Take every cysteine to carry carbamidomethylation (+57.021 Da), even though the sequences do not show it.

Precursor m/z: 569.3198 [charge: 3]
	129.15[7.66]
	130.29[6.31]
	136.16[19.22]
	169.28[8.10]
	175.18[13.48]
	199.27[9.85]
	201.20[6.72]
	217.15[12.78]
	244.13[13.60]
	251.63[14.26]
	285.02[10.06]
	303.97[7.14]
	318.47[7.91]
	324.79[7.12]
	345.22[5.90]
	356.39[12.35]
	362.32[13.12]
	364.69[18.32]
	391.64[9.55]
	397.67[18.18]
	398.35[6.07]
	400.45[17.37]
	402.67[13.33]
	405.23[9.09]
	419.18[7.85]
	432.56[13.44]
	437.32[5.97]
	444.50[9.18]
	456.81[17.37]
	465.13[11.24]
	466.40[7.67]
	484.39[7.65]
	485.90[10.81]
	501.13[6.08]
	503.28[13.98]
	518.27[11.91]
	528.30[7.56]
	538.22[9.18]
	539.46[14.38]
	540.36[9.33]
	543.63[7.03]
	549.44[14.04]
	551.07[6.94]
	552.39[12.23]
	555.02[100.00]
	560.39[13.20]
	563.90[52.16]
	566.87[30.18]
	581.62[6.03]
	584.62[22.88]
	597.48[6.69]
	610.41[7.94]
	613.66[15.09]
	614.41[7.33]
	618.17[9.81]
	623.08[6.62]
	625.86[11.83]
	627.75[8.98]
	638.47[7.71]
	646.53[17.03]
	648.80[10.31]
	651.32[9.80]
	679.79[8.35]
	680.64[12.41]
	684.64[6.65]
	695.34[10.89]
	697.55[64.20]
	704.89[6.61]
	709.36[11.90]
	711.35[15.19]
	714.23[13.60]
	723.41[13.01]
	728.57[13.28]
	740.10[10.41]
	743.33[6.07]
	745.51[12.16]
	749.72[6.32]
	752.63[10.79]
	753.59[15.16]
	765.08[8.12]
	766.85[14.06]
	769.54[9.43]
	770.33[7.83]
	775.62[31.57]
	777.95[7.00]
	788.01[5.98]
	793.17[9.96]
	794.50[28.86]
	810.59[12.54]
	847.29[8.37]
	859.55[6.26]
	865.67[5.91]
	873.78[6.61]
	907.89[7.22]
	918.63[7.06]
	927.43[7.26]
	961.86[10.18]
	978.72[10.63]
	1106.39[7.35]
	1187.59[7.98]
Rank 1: [Carbamyl]-LRPELAALAPEGNRR [0.75]
Assignments: 129.15 = a1 | 175.18 = y1 | 362.32 = b6++ | 397.67 = b7++ | 400.45 = y7++ | 456.81 = y8++ | 538.22 = b10++ | 539.46 = b4 | 584.62 = y11++ | 648.80 = y12++ | 697.55 = y13++ | 711.35 = y6-NH3 | 723.41 = b6 | 728.57 = y6 | 775.62 = y14++ | 794.50 = b7 | 978.72 = b9

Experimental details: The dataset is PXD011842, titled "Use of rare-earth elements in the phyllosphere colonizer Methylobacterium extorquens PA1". Organism(s): Methylorubrum extorquens PA1. Sample conditions: strain: PA1; material: bacterial cells. The peptides result from digestion with trypsin. Instrument: Orbitrap Fusion; fragmentation: HCD. Low-resolution MS/MS; allow 0.5 m/z on fragment masses.